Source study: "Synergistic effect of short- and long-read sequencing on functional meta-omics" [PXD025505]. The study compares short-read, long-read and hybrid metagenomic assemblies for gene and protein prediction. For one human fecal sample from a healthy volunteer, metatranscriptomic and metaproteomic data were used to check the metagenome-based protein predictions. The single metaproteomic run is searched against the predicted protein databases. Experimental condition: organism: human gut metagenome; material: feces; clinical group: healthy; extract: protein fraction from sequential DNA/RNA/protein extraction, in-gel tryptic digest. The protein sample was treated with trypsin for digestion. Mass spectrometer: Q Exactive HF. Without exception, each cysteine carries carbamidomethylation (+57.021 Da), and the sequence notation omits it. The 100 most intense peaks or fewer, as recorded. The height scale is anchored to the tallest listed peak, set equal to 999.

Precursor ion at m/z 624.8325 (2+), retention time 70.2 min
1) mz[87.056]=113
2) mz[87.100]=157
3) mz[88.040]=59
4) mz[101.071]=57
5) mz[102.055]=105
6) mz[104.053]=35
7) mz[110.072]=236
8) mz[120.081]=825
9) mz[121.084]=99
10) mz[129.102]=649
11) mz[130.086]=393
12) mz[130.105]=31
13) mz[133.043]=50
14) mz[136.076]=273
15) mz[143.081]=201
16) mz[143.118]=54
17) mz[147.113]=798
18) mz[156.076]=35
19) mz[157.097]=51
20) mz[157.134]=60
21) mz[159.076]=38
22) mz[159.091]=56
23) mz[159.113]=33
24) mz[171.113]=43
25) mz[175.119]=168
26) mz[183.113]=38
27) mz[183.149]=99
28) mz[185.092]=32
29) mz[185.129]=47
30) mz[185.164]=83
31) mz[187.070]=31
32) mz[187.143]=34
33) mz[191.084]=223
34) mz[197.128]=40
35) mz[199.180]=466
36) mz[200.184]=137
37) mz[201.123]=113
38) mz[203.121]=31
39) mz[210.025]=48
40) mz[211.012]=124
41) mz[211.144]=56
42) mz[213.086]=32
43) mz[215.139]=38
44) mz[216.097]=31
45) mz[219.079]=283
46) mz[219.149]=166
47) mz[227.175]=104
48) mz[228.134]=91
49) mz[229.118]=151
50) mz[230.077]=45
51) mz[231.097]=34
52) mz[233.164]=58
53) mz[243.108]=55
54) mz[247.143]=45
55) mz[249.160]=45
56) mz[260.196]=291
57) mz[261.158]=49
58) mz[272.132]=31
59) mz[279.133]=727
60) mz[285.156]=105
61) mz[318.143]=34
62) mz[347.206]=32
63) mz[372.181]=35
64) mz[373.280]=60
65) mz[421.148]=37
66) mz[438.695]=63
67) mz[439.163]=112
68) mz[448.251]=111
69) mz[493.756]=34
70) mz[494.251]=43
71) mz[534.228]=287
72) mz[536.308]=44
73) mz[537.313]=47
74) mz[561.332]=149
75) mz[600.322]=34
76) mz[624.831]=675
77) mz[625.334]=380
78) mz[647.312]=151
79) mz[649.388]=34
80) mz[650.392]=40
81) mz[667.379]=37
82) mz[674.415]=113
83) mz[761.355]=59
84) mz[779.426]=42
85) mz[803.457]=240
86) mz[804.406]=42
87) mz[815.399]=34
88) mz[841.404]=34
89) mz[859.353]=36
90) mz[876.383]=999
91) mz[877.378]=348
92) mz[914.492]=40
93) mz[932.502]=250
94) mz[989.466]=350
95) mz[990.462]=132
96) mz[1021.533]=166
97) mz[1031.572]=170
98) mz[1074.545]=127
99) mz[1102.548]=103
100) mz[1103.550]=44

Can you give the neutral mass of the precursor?
By the relation M = (m/z − 1.00728) × 2, M is 1247.650 Da.

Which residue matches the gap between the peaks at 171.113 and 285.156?
The observed gap, 114.043, agrees with the residue mass of asparagine (N), 114.043.

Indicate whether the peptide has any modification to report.
No, none to report.

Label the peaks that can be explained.
87.056 imm N
88.040 imm D
101.071 imm Q
120.081 imm F
121.084 imm F 13C
129.102 y1-H2O
130.086 y1-NH3
130.105 y1-H2O 13C
143.118 a2
147.113 y1
171.113 b2
260.196 y2
285.156 b3
373.280 y3
624.831 precursor²⁺
625.334 precursor²⁺ 13C
647.312 b6
761.355 b7
859.353 b8-NH3
876.383 b8
989.466 b9
990.462 b9 13C
1102.548 b10
1103.550 b10 13C

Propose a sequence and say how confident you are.
IGNSFQNDIIK
Confidence: high
Not ruled out: none close

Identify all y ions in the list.
y1, y2 and y3.